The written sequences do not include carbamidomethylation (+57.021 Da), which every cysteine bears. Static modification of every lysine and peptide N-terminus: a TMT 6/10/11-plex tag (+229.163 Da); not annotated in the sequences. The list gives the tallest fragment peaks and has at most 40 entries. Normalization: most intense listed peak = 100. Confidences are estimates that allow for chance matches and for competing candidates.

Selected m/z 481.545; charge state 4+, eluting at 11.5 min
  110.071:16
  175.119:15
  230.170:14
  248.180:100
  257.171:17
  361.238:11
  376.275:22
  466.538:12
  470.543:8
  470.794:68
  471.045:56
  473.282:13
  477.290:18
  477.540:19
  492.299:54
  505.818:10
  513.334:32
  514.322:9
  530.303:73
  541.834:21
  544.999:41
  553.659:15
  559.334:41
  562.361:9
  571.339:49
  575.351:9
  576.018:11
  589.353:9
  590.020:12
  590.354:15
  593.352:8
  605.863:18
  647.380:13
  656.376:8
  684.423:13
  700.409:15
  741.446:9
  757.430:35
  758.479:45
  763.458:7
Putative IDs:
- KSPPDVQTVHK | firm, 99%
PTMs: only the fixed ones
Formula: C78[13C]12H150N19[15N]3O23
Theoretical neutral mass: 1922.1558 Da
Explained intensity: 32%
Bond coverage: 5 of 10
Species: Chaetomium thermophilum
Observed mass: 1922.151 Da
Fragment assignments:
  110.071:16 = imm. H
  175.119:15 = ?
  230.170:14 = tag ion
  248.180:100 = ?
  257.171:17 = y2++
  361.238:11 = ?
  376.275:22 = y1
  466.538:12 = ?
  470.543:8 = ?
  470.794:68 = y6++
  471.045:56 = ?
  473.282:13 = ?
  477.290:18 = p-NH3++++
  477.540:19 = p-NH3++++ iso1
  492.299:54 = b5++
  505.818:10 = ?
  513.334:32 = y2
  514.322:9 = ?
  530.303:73 = ?
  541.834:21 = b6++
  544.999:41 = ?
  553.659:15 = ?
  559.334:41 = ?
  562.361:9 = ?
  571.339:49 = ?
  575.351:9 = ?
  576.018:11 = ?
  589.353:9 = ?
  590.020:12 = ?
  590.354:15 = ?
  593.352:8 = ?
  605.863:18 = b7++
  647.380:13 = b8-H2O++
  656.376:8 = ?
  684.423:13 = ?
  700.409:15 = ?
  741.446:9 = ?
  757.430:35 = ?
  758.479:45 = ?
  763.458:7 = ?

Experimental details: Source organism: Thermochaetoides thermophila. Recorded for this sample: strain: CGMCC 3.17990; material: mycelium; medium: CCM medium; time: 3 days growth; temperature: 30, 50 and 55 °C mixed in one TMT set; fraction: 13. Proteins were digested with trypsin. Instrument: Q Exactive Plus, HCD.